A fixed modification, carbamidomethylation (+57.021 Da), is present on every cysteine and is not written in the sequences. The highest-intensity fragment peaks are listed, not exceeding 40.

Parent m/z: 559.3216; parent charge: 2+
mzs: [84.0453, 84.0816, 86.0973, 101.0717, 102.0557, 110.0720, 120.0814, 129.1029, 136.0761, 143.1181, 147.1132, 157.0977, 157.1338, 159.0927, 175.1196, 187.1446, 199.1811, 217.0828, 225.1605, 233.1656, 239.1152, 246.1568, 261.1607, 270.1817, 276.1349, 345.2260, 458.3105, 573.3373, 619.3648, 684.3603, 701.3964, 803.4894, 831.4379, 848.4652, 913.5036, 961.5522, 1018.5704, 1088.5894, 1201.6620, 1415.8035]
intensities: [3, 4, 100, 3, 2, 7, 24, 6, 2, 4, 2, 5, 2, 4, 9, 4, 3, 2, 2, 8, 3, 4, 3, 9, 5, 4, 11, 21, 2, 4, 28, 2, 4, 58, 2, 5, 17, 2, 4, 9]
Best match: VGIFQDLVAR [99%]
Modified residues: none
Elemental formula: C51H84N14O14
Intensity explained: 83%
Backbone bonds with an ion: 9 of 9
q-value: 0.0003
From protein: RNA chaperone ProQ (proQ, A0ABD0BR87)
Protein positions: 36-45
Taxon: Enterobacter cloacae
Neutral mass: 1116.629 Da
Peak identities: imm(Q-NH3) at 84.0453 | imm(L/I) at 86.0973 | imm(Q) at 101.0717 | imm(F) at 120.0814 | a2 at 129.1029 | b2 at 157.0977 | y1 at 175.1196 | int. IF-CO at 233.1656 | y2 at 246.1568 | int. IF at 261.1607 | b3 at 270.1817 | int. FQ at 276.1349 | y3 at 345.2260 | y4 at 458.3105 | y5 at 573.3373 | y6 at 701.3964 | y7-NH3 at 831.4379 | y7 at 848.4652 | y8 at 961.5522 | y9 at 1018.5704

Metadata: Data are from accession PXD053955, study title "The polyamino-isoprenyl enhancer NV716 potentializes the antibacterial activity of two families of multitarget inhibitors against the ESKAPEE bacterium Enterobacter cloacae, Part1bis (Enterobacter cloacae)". The material is from Enterobacter cloacae. Sample details: strain: ATCC 23355; material: cell lysate; extract: streptavidin enrichment of click-labelled proteins. Proteolytic enzyme: trypsin. Source instrument: Q Exactive Plus. Processing: isotope clusters collapsed and converted to charge 1; other peaks left as measured.